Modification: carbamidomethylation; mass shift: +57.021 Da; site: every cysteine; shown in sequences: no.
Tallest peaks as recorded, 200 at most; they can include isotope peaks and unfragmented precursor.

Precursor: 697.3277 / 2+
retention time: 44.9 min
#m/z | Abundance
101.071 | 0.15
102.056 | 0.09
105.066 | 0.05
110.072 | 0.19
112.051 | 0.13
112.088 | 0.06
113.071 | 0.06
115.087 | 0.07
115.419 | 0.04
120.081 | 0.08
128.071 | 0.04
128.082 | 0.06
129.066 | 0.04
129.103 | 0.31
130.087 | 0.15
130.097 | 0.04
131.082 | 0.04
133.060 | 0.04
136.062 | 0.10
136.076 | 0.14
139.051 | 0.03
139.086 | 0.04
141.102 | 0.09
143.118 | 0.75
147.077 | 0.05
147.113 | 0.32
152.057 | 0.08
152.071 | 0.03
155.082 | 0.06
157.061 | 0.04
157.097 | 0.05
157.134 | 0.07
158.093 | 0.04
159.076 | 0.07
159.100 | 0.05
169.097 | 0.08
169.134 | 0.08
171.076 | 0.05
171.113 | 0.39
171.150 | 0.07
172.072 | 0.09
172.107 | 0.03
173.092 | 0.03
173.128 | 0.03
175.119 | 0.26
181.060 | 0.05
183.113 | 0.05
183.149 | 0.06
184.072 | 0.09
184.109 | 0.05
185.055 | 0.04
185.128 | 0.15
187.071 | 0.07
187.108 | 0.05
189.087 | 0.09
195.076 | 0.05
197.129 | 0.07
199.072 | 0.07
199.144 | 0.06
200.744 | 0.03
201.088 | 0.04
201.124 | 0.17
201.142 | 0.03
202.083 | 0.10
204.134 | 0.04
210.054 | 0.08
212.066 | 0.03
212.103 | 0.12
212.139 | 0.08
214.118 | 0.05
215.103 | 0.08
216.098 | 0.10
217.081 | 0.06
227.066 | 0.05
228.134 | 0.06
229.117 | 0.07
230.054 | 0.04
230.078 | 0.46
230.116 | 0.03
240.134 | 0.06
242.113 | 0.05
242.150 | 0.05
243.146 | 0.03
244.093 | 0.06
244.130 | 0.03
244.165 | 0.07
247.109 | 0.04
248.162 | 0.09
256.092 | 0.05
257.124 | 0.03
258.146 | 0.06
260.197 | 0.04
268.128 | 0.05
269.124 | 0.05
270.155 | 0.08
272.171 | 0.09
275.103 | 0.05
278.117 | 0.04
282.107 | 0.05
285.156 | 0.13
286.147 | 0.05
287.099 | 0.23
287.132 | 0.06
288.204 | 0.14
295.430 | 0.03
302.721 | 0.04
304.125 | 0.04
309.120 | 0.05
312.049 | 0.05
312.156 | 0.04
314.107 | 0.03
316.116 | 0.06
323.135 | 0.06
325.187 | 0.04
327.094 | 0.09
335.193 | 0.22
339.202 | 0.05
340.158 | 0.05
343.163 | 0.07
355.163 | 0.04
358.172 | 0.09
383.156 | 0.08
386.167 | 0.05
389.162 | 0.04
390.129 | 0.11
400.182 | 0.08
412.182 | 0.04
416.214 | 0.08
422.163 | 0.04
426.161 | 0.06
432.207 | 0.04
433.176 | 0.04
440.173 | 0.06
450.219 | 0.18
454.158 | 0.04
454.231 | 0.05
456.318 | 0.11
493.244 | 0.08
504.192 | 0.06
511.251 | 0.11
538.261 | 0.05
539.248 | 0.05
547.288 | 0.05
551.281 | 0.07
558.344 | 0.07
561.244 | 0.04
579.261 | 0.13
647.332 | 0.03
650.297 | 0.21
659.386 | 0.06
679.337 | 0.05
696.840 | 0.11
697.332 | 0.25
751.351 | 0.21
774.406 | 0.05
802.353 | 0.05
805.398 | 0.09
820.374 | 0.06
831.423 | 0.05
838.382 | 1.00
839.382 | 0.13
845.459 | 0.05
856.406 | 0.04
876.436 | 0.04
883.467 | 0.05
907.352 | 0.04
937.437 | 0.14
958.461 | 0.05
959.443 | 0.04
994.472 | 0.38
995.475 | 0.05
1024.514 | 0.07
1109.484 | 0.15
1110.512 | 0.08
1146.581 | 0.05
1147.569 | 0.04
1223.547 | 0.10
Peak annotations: y1 (147.113), y2 (248.162), y3 (335.193), y4 (450.219), y5 (579.261), y6 (650.297), y7 (751.351), y8 (838.382), y9 (937.437), y10 (994.472), y11 (1109.484), y12 (1223.547), b2 (171.113), b3 (285.156), b4 (400.182), y1-18 (129.103), y1-17 (130.087), y4-18 (432.207), y5-18 (561.244), y8-18 (820.374), b3-17 (268.128), b4-17 (383.156), b5-17 (440.173), b6-18 (538.261), b6-17 (539.248), a2 (143.118), int. GVS (244.130), int. NDG (287.099), int. AED (316.116), int. LND (343.163), int. NDGV (386.167), imm(E) (102.056), y8 M+1 (839.382), y10 M+1 (995.475)
Matches:
* GLNDGVSTAEDSTK (prob. 99%)
Modifications: none | Formula: C55H92N16O26 | Monoisotopic mass: 1392.6369 Da | Precursor error: +2.9 ppm | Share of listed intensity explained: 39% | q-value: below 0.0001 | From protein: 2-(3-amino-3-carboxypropyl)histidine synthase subunit 2 (dph-2, Q09454) | Location: 448-461 | Residues the ladder does not order: G1-L2

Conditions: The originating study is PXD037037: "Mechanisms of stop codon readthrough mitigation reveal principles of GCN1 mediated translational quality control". The study's record names Caenorhabditis elegans and Homo sapiens. Proteolytic enzyme: trypsin. Fragment spectra were generated by HCD and measured on Q Exactive HF.